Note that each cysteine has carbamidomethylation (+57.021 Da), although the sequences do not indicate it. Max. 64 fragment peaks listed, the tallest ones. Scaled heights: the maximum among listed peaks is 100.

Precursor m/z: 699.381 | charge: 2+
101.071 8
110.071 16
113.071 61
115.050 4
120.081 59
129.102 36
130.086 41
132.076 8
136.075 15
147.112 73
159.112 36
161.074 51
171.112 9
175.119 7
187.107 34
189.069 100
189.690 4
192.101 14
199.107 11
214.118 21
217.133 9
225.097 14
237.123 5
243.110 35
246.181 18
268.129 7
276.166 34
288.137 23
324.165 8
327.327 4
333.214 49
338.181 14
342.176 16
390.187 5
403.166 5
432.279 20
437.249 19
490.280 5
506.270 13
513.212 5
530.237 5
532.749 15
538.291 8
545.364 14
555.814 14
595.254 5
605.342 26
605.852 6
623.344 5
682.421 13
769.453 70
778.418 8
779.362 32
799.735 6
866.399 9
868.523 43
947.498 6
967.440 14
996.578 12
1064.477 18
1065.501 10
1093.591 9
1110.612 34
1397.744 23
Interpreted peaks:
mz,ion
147.112,y1+ +K
246.181,y2+ +V
333.214,y3+ +S
432.279,y4+ +V
545.364,y5+ +L
682.421,y6+ +H
769.453,y7+ +S
868.523,y8+ +V
996.578,y9+ +Q
1110.612,y10+ +N
555.814,y10++
189.069,b2+ +GM
288.137,b3+ +V
530.237,b5+ +NQ
129.102,y1-H2O+
130.086,y1-NH3+
490.280,y9-NH3++
1093.591,y10-NH3+
513.212,b5-NH3+
161.074,a2+
1397.744,parent+
159.112,internal-VS-CO
187.107,internal-VS
214.118,internal-VN
225.097,internal-SH
243.110,internal-NQ
324.165,internal-VSH
338.181,internal-SHL
342.176,internal-VNQ
437.249,internal-VSHL
101.071,imm(Q)
110.071,imm(H)
Top hit: GMVNQVSHLVSVK (confident, 99%)
Elemental formula: C60H104N18O18S
Intensity explained: 67%
Order not fixed by the main ion series: G1-M2

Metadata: For digestion, trypsin was used. The instrument in this experiment was Q Exactive. Fragment m/z values are singly charged equivalents where a charge could be assigned, and as recorded otherwise.